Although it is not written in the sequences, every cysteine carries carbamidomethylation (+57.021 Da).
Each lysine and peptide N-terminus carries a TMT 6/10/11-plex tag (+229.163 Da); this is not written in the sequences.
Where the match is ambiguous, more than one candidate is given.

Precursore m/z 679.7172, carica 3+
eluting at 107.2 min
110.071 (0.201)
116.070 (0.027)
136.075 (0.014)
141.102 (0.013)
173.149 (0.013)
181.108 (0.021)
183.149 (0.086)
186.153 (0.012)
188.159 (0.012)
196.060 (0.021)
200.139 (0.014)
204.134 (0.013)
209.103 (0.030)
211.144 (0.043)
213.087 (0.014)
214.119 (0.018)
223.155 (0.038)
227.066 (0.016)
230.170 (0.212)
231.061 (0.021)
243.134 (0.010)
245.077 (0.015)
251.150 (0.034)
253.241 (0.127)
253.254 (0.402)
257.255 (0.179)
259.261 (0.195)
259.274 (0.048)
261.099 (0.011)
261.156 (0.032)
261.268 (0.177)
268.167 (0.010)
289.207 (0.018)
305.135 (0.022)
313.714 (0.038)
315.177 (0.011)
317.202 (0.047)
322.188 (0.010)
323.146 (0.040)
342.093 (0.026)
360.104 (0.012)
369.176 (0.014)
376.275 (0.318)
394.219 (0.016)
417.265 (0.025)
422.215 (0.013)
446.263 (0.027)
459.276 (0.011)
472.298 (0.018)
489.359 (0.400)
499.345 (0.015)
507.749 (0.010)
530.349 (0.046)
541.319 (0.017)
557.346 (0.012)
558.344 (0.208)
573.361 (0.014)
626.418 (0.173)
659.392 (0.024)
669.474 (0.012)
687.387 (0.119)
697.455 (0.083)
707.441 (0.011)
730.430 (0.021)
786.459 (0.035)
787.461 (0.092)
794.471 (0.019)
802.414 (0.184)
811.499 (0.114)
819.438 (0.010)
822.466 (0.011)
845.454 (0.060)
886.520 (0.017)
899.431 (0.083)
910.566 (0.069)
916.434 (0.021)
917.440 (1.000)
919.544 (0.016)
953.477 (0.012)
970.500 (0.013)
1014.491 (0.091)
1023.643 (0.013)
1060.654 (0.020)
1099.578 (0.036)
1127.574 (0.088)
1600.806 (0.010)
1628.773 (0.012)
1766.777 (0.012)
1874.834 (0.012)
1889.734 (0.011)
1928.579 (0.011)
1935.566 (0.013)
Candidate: SQLEDDPIVNAHLK
Assignment confidence: 99%
Calculated monoisotopic mass: 2036.1308 Da; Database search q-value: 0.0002; Protein's organism: Mytilus galloprovincialis; Neutral mass: 2036.130 Da; Order not fixed by the main ion series: Q2-L3
Fragment annotation:
| m/z | ion |
|---|---|
| 110.071 | Imm-H |
| 181.108 | int(AH-CO) |
| 183.149 | int(PI-CO) |
| 209.103 | int(AH) |
| 211.144 | int(PI) |
| 213.087 | int(DP) |
| 214.119 | int(VN) |
| 223.155 | int(HL-CO) |
| 227.066 | int(ED-H2O) |
| 230.170 | tag ion |
| 231.061 | int(DD) |
| 243.134 | int(LE) |
| 245.077 | int(ED) |
| 251.150 | int(HL) |
| 289.207 | a1 |
| 313.714 | y3 2+ |
| 317.202 | b1 |
| 322.188 | int(AHL) |
| 323.146 | int(NAH) |
| 342.093 | int(EDD-H2O) |
| 360.104 | int(EDD) |
| 376.275 | y1 |
| 417.265 | a2 |
| 422.215 | int(VNAH) |
| 489.359 | y2 |
| 530.349 | a3 |
| 541.319 | b3-NH3 |
| 558.344 | b3 |
| 626.418 | y3 |
| 659.392 | a4 |
| 687.387 | b4 |
| 697.455 | y4 |
| 794.471 | y5-NH3 |
| 802.414 | b5 |
| 811.499 | y5 |
| 899.431 | b6-H2O |
| 910.566 | y6 |
| 917.440 | b6 |
| 1014.491 | b7 |
| 1023.643 | y7 |
| 1099.578 | a8 |
| 1127.574 | b8 |

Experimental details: The sample is from Mytilus galloprovincialis. Conditions of this sample: material: oocytes; multiplexed conditions: seawater control, DMSO 1.5 M, ethylene glycol 1.5 M, each cryoprotectant with flash freezing or monitored slow freezing; fraction: 3. Protease for the digest: trypsin. Mass spectrometer: LTQ Orbitrap Elite.